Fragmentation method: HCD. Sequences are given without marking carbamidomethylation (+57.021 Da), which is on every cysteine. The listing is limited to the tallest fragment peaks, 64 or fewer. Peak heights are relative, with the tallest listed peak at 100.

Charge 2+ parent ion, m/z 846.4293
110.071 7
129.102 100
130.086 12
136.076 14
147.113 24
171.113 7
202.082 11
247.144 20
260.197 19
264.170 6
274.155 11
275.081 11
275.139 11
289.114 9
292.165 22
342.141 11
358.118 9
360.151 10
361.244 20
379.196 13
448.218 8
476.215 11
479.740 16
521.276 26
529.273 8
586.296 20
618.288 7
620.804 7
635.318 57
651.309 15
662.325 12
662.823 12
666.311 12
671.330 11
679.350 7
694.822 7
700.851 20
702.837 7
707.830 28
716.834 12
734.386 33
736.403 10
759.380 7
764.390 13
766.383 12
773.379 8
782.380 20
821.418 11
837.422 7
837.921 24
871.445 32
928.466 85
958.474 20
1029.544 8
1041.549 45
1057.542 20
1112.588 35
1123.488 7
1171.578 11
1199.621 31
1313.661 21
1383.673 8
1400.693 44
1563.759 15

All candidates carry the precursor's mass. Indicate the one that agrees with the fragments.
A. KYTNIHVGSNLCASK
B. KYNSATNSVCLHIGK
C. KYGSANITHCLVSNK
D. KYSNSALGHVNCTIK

D fits best.

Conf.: almost certain
Peaks accounted for:
y1-H2O 129.102
y8 928.466
y5 635.318
y9 1041.549
y13 1400.693
y10 1112.588
y6 734.386
y7 871.445
y11 1199.621
b13-H2O(2+) 707.830
y4 521.276
y1 147.113
prec-NH3(2+) 837.921
b2 292.165
y12 1313.661
b9 958.474
b11(2+) 586.296
y14(2+) 782.380
y13(2+) 700.851
y3 361.244
b10 1057.542
y2 260.197
b9(2+) 479.740
y14 1563.759
b6 651.309
imm Y 136.076
b7 764.390
b3 379.196
b12(2+) 666.311
b13(2+) 716.834
y1-NH3 130.086
b11 1171.578
b2-NH3 275.139
b2-H2O 274.155
b8 821.418
internal-NC 275.081
internal-SN 202.082
b4-NH3 476.215
internal-SNSA 360.151
a7 736.403
internal-SNS 289.114
b14(2+) 773.379
a10 1029.544
b10(2+) 529.273
y13-NH3 1383.673
y5-NH3 618.288
imm H 110.071
prec-H2O(2+) 837.422
internal-LG 171.113
a2 264.170